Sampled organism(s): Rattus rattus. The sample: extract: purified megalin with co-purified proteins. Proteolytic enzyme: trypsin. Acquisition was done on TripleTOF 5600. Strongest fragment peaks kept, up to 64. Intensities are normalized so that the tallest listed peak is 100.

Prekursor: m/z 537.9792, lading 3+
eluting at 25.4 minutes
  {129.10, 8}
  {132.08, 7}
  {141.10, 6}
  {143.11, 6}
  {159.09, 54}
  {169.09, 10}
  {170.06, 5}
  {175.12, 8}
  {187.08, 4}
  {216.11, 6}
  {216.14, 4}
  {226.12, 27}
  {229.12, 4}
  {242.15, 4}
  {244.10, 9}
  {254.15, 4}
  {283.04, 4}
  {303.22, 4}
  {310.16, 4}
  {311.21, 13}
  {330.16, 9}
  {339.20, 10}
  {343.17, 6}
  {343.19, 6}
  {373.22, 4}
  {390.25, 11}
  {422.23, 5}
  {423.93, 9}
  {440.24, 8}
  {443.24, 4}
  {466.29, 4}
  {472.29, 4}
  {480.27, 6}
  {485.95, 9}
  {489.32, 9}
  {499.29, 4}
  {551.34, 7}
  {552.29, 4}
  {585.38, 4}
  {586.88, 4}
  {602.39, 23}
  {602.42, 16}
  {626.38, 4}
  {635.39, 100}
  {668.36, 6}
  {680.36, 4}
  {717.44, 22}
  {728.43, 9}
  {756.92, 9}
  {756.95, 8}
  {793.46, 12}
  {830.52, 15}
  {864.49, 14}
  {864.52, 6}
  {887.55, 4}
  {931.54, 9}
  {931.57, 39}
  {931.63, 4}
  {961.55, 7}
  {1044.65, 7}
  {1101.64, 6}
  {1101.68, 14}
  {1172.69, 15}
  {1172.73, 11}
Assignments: 175.12 -> y1+, 303.22 -> y2+, 390.25 -> y3+, 489.32 -> y4+, 602.39 -> y5+, 717.44 -> y6+, 830.52 -> y7+, 931.57 -> y8+, 466.29 -> y8++, 1044.65 -> y9+, 1101.68 -> y10+, 551.34 -> y10++, 1172.69 -> y11+, 635.39 -> y12++, 423.93 -> y12+++, 728.43 -> y13++, 485.95 -> y13+++, 756.92 -> y14++, 373.22 -> y3-NH3+, 472.29 -> y4-NH3+, 585.38 -> y5-NH3+, 626.38 -> y12-H2O++, 229.12 -> int LD
Rank 1: VGWPAGITLDLVSKR
Estimated confidence: 99%
PTMs: none | Molecular formula: C74H122N20O20 | Monoisotopic mass: 1610.9144 Da | Matched intensity: 49% | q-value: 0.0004